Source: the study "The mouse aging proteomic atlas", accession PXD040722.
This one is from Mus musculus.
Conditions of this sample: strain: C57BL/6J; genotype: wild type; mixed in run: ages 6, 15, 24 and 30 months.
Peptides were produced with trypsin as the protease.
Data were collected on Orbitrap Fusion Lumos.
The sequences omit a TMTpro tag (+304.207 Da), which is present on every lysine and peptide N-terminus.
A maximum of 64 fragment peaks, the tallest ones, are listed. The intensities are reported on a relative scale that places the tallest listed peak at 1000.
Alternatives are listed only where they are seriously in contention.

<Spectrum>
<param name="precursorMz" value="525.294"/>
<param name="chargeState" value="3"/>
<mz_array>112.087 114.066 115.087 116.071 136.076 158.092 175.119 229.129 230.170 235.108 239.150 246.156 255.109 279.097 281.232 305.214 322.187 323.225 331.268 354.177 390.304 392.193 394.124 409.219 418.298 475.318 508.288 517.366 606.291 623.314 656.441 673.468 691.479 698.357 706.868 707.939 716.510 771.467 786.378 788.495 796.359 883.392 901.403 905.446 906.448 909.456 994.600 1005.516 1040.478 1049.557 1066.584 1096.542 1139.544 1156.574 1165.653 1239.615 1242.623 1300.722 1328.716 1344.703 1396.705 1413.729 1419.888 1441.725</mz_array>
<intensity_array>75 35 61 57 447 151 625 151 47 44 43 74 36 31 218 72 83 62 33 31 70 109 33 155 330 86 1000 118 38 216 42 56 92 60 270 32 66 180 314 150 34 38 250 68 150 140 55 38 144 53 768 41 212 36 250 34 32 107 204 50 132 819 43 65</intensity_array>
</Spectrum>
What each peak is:
  175.119 y1 +R
  246.156 y2 +A
  409.219 y3 +Y
  508.288 y4 +V
  623.314 y5 +D
  786.378 y6 +Y
  901.403 y7 +D
  1156.574 y9 +VR
  418.298 b1 +I
  517.366 b2 +V
  673.468 b3 +R
  788.495 b4 +D
  1066.584 b6 +YD
  1165.653 b7 +V
  1328.716 b8 +Y
  158.092 y1-NH3
  229.129 y2-NH3
  392.193 y3-NH3
  606.291 y5-NH3
  883.392 y7-H2O
  1040.478 y8-NH3
  1139.544 y9-NH3
  656.441 b3-NH3
  771.467 b4-NH3
  1049.557 b6-NH3
  390.304 a1
  1300.722 a8
  235.108 internal-YA
  279.097 internal-DY
  394.124 internal-DYD
  112.087 R-NH3 immonium
  136.076 Y immonium
  305.214 tag ion
Sequence: IVRDYDVYAR
How sure: 99%
Modified residues: only the fixed ones
Molecular formula: C65[13C]7H113N17[15N]2O20
Calculated monoisotopic mass: 1572.8585 Da
Share of listed intensity explained: 68%
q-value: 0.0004